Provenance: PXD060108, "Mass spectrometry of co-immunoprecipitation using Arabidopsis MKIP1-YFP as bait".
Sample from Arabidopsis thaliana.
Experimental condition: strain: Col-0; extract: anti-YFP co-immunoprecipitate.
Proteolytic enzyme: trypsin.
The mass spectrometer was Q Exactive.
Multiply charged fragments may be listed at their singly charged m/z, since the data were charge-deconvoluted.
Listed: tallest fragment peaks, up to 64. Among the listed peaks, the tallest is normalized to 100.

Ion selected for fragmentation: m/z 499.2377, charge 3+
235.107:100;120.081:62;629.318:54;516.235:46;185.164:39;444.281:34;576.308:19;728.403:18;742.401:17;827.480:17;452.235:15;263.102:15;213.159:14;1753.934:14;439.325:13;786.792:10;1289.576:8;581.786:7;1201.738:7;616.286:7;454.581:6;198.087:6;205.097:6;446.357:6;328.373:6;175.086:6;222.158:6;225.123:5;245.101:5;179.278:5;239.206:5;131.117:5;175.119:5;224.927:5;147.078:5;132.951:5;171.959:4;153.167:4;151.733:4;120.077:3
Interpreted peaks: 175.119 y1 +R; 516.235 y4 +GM[Oxidation]H; 629.318 y5 +L; 742.401 y6 +L; 581.786 y10^2; 263.102 b2 +DF; 452.235 y4-64; 235.107 a2; 205.097 int(GF); 120.081 immonium F
Sequences that fit:
* DFASGFELLGM[Oxidation]HR, probability 99%
Mods: oxidation on M11 | Chemical formula: C66H98N18O20S | Bond coverage: 6 of 12 | Neutral mass: 1494.691 Da | Residues the ladder does not order: D1-F2, S4-E7, G10-H12